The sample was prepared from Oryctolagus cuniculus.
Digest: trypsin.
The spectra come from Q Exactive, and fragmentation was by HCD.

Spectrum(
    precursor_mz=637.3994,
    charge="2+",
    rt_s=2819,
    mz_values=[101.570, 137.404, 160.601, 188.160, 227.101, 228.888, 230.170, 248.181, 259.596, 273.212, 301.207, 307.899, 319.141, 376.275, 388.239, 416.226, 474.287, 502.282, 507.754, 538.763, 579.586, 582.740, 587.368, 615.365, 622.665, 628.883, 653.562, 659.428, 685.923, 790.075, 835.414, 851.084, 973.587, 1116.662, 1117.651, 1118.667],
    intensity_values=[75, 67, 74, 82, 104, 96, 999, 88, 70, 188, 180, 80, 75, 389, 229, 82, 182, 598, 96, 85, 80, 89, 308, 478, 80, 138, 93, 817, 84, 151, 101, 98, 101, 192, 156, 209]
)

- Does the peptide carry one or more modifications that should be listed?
  Modified: yes (a TMT 6/10/11-plex tag on the N-terminus and a TMT 6/10/11-plex tag on K8).

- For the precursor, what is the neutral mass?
  1272.784 Da, calculated as (m/z − 1.00728) × 2.

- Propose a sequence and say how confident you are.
  (+229.16)-ASNLPSVK(+229.16) [0.95]

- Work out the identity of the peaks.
  376.275  y_1
659.428  y_4
973.587  y_7
301.207  b_1
388.239  b_2
502.282  b_3
615.365  b_4
273.212  a_1
474.287  a_3
587.368  a_4
628.883  parent-NH3 2+
230.170  whole tag

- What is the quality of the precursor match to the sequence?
  Calculated m/z 637.3976 implies an error of +2.8 ppm.

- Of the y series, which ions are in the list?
  y1, y4 and y7.

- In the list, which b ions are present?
  b1, b2, b3 and b4.

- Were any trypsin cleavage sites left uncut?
  No, none.